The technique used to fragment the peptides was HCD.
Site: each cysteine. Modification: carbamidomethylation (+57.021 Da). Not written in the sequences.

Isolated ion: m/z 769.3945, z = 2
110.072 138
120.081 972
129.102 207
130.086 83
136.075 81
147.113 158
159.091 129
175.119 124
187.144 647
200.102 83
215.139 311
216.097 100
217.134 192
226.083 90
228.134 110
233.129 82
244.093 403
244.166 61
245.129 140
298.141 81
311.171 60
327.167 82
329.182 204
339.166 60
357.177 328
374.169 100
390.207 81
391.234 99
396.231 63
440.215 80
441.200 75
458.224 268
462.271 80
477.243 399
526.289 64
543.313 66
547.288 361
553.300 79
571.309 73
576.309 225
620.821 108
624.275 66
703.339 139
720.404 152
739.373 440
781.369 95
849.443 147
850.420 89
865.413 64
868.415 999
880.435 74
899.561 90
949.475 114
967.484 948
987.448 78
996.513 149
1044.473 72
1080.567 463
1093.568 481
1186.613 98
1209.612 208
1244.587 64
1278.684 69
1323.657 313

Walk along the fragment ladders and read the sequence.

The neutral mass is 1536.774 Da for the 2+ precursor at m/z 769.3945.

y ions read from the C-terminal end; the starting point is water plus a proton (19.018):
y1 175.119: +156.101 = R
y3 390.207: +215.088 = possibly N + T, or Q + S
y4 477.243: +87.036 = S
y5 576.309: +99.066 = V
y6 739.373: +163.064 = Y
y7 868.415: +129.042 = E
y8 967.484: +99.069 = V
y9 1080.567: +113.083 = L/I
y10 1209.612: +129.045 = E
y11 1323.657: +114.045 = N
Gap from the last y ion to MH+: 214.12 = possibly L/I + T

b series (read from the N-terminus; start 1.007, a proton):
b2 215.139: +214.132 = possibly L/I + T
b3 329.182: +114.043 = N
b4 458.224: +129.042 = E
b5 571.309: +113.085 = L/I

Partial sequence: {214.132}NELVEYVS{215.088}R. Mass does not tell L from I, so L stands for either.

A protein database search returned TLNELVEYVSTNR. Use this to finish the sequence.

214.132 = TL (calculated 214.132)
215.088 = TN (calculated 215.091)
Whole peptide: calculated 1536.778 Da, measured 1536.774.

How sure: high
Labelled peaks: {"136.075": "Y immonium", "175.119": "y_1", "187.144": "a_2", "215.139": "b_2", "216.097": "int(TN)", "226.083": "int(NE-H2O)", "228.134": "int(LN)", "244.093": "int(NE)", "311.171": "b_3-H2O", "329.182": "b_3", "339.166": "int(LNE-H2O)", "357.177": "int(LNE)", "390.207": "y_3", "440.215": "b_4-H2O", "441.200": "b_4-NH3", "458.224": "b_4", "477.243": "y_4", "543.313": "a_5", "553.300": "b_5-H2O", "571.309": "b_5", "576.309": "y_5", "739.373": "y_6", "868.415": "y_7", "949.475": "y_8-H2O", "967.484": "y_8", "1080.567": "y_9", "1209.612": "y_10", "1323.657": "y_11"}